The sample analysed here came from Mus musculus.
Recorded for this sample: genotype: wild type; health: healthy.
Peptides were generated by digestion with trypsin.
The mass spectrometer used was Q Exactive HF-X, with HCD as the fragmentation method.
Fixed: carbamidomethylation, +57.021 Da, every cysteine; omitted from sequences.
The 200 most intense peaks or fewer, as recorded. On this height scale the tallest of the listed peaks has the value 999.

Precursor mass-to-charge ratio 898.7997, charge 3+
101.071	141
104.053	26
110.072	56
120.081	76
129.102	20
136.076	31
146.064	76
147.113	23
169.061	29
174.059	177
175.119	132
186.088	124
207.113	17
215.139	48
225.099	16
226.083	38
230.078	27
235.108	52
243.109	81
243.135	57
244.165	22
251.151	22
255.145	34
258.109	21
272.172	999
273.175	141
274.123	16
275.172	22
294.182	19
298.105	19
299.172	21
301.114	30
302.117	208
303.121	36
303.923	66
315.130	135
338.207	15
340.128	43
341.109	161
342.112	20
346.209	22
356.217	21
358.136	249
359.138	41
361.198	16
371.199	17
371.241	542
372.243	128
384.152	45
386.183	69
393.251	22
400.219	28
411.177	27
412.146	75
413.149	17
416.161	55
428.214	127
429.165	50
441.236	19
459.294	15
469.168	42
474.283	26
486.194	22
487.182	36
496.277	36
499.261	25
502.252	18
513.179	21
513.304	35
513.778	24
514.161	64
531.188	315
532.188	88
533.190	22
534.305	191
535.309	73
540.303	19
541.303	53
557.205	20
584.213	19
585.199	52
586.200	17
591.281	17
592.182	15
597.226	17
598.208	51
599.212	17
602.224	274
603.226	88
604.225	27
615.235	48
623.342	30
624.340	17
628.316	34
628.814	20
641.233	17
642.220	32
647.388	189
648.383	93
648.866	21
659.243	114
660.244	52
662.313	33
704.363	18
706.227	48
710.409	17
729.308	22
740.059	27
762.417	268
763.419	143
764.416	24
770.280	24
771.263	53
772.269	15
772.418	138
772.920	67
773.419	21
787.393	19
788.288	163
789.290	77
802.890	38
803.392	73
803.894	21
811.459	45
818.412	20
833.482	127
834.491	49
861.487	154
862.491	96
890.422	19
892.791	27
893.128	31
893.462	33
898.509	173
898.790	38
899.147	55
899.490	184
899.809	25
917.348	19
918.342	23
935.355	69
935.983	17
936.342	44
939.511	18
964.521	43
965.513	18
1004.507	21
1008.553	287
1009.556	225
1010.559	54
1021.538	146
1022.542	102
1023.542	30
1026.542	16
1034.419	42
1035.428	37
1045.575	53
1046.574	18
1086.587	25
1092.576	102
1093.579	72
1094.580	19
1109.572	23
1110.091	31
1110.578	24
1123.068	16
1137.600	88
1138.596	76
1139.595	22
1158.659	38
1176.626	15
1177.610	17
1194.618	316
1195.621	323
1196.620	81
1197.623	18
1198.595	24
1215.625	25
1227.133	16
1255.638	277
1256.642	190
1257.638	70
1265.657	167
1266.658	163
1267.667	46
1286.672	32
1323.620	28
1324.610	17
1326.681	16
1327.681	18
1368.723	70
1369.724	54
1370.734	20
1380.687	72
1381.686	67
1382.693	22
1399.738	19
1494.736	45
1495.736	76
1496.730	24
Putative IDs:
1. ELFSPLHALNFGIGGDSTQHVLWR 90%
Modified residues: none; Calculated monoisotopic mass: 2693.3714 Da; Precursor error: +2.2 ppm; Explained intensity: 16%; Backbone bonds with an ion: 14 of 23; From protein: Platelet-activating factor acetylhydrolase IB subunit alpha1 (Pafah1b3, Q61205); Location: 61-84; Taxon: Mus musculus; Observed mass: 2693.377 Da
Peaks accounted for: y1 (175.12) | y2 (361.20) | y3 (474.28) | y5 (710.41) | y7 (939.51) | y8 (1026.54) | y8^2 (513.78) | y10 (1198.60) | y11 (1255.64) | y11^2 (628.32) | y12 (1368.72) | y17^2 (935.98) | y18^2 (1004.51) | y20^2 (1109.57) | b2 (243.14) | b9 (1008.55) | b12 (1326.68) | y10-NH3^2 (591.28) | y13-H2O^2 (704.36) | a2 (215.14) | parent-H2O^3 (892.79) | Imm-Q (101.07) | Imm-H (110.07) | Imm-F (120.08) | y11^2 M+1 (628.81) | parent-H2O^3 M+1 (893.13) | parent-H2O^3 M+2 (893.46) | b9 M+1 (1009.56) | b9 M+2 (1010.56) | y11 M+1 (1256.64) | y11 M+2 (1257.64) | b12 M+1 (1327.68) | y12 M+1 (1369.72) | y12 M+2 (1370.73)